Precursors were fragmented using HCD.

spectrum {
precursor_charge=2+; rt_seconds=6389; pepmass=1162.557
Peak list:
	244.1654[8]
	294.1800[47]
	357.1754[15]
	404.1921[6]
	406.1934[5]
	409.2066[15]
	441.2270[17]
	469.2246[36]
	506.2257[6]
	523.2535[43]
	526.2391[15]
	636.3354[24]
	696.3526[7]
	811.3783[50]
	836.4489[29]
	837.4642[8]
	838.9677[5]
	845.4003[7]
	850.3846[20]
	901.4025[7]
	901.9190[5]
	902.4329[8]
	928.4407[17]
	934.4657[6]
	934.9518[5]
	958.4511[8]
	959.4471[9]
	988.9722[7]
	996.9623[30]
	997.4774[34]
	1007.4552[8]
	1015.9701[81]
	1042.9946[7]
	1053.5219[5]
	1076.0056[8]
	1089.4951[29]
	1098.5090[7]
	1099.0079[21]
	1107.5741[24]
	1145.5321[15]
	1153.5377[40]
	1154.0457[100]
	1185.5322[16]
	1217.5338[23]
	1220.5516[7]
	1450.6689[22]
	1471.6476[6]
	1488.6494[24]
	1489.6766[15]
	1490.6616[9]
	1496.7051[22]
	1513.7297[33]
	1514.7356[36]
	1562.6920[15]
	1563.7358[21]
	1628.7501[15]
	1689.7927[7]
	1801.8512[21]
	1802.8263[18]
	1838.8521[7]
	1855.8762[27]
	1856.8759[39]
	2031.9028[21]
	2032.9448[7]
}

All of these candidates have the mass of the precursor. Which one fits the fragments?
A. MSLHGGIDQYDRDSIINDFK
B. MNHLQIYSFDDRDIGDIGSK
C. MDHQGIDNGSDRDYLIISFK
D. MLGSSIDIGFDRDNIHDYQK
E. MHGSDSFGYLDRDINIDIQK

Selected: A, MSLHGGIDQYDRDSIINDFK.

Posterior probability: 99%
Assignments: 294.1800 is y2 | 357.1754 is int. IDQ | 409.2066 is y3 | 441.2270 is a4 | 469.2246 is b4 | 506.2257 is y4-NH3 | 523.2535 is y4 | 526.2391 is b5 | 636.3354 is y5 | 696.3526 is b7 | 811.3783 is b8 | 836.4489 is y7 | 928.4407 is y16++ | 958.4511 is b17++ | 996.9623 is y17++ | 1007.4552 is b18-NH3++ | 1015.9701 is b18++ | 1053.5219 is y18++ | 1089.4951 is b19++ | 1107.5741 is y9 | 1153.5377 is parent-H2O++ | 1154.0457 is parent-NH3++ | 1217.5338 is b11 | 1471.6476 is b13-NH3 | 1488.6494 is b13 | 1496.7051 is y12-NH3 | 1513.7297 is y12 | 1514.7356 is y12 M+1 | 1628.7501 is y13 | 1801.8512 is b16 | 1838.8521 is y16-NH3 | 1855.8762 is y16 | 1856.8759 is y16 M+1